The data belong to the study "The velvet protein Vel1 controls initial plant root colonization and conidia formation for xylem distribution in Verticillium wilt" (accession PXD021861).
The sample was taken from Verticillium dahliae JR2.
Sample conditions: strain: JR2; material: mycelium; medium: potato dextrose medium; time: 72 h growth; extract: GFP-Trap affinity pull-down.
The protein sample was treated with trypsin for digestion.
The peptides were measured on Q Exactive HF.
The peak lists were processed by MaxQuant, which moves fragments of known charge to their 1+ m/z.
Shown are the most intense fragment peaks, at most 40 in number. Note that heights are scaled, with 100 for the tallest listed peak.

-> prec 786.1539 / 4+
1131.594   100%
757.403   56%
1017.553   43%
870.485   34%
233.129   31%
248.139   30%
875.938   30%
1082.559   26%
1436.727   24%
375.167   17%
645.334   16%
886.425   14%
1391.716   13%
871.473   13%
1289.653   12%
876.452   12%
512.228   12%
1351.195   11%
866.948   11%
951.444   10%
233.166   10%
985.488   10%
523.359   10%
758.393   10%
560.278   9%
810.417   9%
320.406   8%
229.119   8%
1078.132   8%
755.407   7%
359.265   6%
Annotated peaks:
- 359.265: y3
- 757.403: y6
- 870.485: y7
- 1017.553: y8
- 1131.594: y9
- 1391.716: y11
- 229.119: b2
- 560.278: b10(2+)
- 1289.653: b12
- 645.334: b12(2+)
- 1436.727: b13
- 875.938: b16(2+)
- 810.417: b15-NH3(2+)
- 866.948: b16-H2O(2+)
- 375.167: int(NPY)
- 512.228: int(LTC[Carbamidomethyl]H)
Putative peptide: LDVSHQRDPAGLFLSNPYNFLTC[Carbamidomethyl]HLVK 0.90
Mods: carbamidomethylation on C23; Elemental formula: C142H217N39O40S; Theoretical neutral mass: 3140.5866 Da; Explained intensity: 66%; Bonds covered: 10 of 26; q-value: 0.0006; Source protein: Velvet domain-containing protein (VDGE_30472, A0A444RU40); Location: 58-84; Organism: Verticillium dahliae; Order not fixed by the main ion series: L1-D2, V3-A10, G11-L12, L14-N16, P17-Y18, T22-H24, L25-K27